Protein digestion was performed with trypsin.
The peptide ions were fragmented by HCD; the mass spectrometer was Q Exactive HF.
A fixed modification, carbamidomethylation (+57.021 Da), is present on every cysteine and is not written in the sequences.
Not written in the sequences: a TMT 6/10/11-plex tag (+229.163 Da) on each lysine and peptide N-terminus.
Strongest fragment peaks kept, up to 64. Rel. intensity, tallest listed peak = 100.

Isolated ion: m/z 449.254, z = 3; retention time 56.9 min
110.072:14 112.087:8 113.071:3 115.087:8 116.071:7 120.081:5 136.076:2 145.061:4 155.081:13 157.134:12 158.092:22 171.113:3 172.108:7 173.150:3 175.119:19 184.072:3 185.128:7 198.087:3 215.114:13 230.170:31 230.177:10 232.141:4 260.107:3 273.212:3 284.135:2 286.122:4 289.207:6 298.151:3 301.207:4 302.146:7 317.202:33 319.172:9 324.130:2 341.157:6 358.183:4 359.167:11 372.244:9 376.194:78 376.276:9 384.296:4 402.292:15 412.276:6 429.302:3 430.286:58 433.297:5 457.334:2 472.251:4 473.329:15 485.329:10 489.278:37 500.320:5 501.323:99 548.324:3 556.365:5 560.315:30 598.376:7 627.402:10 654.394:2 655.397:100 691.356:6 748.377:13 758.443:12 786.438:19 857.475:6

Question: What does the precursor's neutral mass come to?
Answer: (m/z − 1.00728) × 3 = 1344.740 Da.

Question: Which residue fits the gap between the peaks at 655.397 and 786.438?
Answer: The step is 131.041; methionine (M) has residue mass 131.040 and matches it.

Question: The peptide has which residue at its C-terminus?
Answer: Residue: arginine (R).

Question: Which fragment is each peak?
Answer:
b_5 655.397
b_3 501.323
y_4 376.194
b_2 430.286
y_5 489.278
b_1 317.202
tag ion 230.170
y_6 560.315
y_1-NH3 158.092
y_1 175.119
b_6 786.438
a_3 473.329
a_2 402.292
y_2-NH3 215.114
y_8 748.377
internal PG 155.081
a_6 758.443
internal LA-CO 157.134
y_4-NH3 359.167
a_5 627.402
y_3 319.172
immonium R-NH3 112.087
internal LA 185.128
y_3-NH3 302.146
b_4 598.376
y_7 691.356
a_1 289.207
b_7 857.475
b_2-H2O 412.276
internal PGM 286.122
internal GS 145.061
y_2 232.141
y_4-H2O 358.183
y_5-NH3 472.251
internal GMA 260.107
internal LG 171.113

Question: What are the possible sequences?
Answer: SLAPGMALGSGR (99%)

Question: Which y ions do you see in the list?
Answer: y1, y2, y3, y4, y5, y6, y7 and y8.